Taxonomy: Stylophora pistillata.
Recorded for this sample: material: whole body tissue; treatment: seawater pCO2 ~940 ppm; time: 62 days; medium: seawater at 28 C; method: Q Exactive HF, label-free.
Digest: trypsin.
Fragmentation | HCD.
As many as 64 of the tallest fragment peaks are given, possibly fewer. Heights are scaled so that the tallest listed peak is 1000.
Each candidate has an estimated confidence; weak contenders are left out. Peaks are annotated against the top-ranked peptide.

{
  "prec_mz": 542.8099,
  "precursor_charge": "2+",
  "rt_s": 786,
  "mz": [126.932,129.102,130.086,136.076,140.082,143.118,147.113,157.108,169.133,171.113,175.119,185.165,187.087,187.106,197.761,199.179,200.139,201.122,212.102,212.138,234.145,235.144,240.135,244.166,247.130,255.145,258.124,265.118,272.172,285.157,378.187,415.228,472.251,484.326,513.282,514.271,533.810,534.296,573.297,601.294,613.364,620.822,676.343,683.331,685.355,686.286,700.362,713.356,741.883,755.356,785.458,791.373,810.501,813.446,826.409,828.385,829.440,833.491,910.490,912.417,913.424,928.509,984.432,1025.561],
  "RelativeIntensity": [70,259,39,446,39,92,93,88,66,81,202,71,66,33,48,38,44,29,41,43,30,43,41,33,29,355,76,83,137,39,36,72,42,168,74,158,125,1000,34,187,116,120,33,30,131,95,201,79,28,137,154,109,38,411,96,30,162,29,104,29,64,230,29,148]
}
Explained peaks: 175.119 is y1 +R | 272.172 is y2 +P | 484.326 is y4 +VL | 613.364 is y5 +E | 829.440 is y7 +SE | 415.228 is y7^2 | 928.509 is y8 +V | 472.251 is b4 | 601.294 is b5 +E | 700.362 is b6 +V | 813.446 is b7 +L | 157.108 is y1-18 | 255.145 is y2-17 | 683.331 is b6-17 | 573.297 is a5 | 534.296 is p-17^2 | 187.106 is VS internal
Rank 1: RVSEEVLPR
How sure: about even
Competing matches: RVSEEVIPR [about even]
The sequence fits with Ile and with Leu.